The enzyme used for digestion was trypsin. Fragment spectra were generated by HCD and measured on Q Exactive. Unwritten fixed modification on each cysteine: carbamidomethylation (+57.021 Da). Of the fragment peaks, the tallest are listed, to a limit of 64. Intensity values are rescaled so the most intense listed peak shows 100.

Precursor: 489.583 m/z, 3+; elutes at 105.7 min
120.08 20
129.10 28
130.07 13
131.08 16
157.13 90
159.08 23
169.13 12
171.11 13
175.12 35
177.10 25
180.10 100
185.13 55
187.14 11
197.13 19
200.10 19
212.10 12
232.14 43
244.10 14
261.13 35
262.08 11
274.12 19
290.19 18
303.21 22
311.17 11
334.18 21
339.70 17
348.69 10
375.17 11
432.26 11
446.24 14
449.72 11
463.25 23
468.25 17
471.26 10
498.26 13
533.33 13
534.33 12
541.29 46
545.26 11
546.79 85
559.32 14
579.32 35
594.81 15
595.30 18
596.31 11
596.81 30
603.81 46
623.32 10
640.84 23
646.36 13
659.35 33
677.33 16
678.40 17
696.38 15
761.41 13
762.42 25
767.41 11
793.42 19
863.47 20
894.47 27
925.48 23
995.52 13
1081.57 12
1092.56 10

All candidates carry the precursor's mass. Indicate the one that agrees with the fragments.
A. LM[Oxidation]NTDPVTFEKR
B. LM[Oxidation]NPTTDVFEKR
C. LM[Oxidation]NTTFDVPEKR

The peptide is LM[Oxidation]NPTTDVFEKR (B).

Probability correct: 99%
What each peak is: y1 175.12, y2 303.21, y3 432.26, y4 579.32, y5 678.40, y5²⁺ 339.70, y6 793.42, y7 894.47, y8 995.52, y8²⁺ 498.26, y9 1092.56, y9²⁺ 546.79, y10²⁺ 603.81, y11²⁺ 677.33, b2 261.13, b3 375.17, y10-H2O²⁺ 594.81, y10-NH3²⁺ 595.30, b2-CH4SO 197.13, b3-CH4SO 311.17, precursor-CH4SO³⁺ 468.25, immonium F 120.08